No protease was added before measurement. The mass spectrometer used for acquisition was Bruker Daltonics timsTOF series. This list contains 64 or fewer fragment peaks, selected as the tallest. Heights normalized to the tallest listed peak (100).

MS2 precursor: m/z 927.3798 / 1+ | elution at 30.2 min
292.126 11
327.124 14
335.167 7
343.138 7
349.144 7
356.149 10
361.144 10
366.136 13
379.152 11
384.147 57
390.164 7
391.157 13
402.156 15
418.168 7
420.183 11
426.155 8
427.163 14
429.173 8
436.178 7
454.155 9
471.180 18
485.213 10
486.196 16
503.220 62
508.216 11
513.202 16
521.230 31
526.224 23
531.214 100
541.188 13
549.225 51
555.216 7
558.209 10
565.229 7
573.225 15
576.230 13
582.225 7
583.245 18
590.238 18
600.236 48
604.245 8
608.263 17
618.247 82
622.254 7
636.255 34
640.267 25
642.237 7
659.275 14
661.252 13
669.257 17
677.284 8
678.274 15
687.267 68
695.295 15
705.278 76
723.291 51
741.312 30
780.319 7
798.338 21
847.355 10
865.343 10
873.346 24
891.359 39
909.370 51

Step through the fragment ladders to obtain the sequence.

Neutral mass 926.373 Da (precursor m/z 927.3798, 1+).

y ladder, starting at 19.018 for water plus a proton, read from the C-terminus:
y2 292.126: +273.108 = possibly S + W (order not shown)
y4 526.224: +234.098 = possibly A + Y, or F + S, or H + P (order not shown)
y5 583.245: +57.021 = G
y6 640.267: +57.022 = G
y7 741.312: +101.045 = T
y8 798.338: +57.026 = G
Spacing between the final y ion and MH+: 129.04 = E

b series, N-terminal residue first, counted from a proton (1.007):
b? 402.156: +401.149 = an unresolved gap
b? 549.225: +147.069 = F
b? 636.255: +87.030 = S
b? 723.291: +87.036 = S
MH+ less water exceeds the last b ion by 186.08, corresponding to W

Answer: the peptide is EGTGGFSSW, with calculated mass 926.377 Da.

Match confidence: 99%
Fragment ions:
292.126	y2
526.224	y4
583.245	y5
640.267	y6
741.312	y7
798.338	y8
402.156	b5
549.225	b6
636.255	b7
723.291	b8
361.144	y3-H2O
508.216	y4-H2O
565.229	y5-H2O
622.254	y6-H2O
780.319	y8-H2O
327.124	b4-H2O
384.147	b5-H2O
531.214	b6-H2O
618.247	b7-H2O
705.278	b8-H2O
521.230	a6
608.263	a7
695.295	a8
909.370	parent-H2O
349.144	int(GGFS)
379.152	int(GFSS)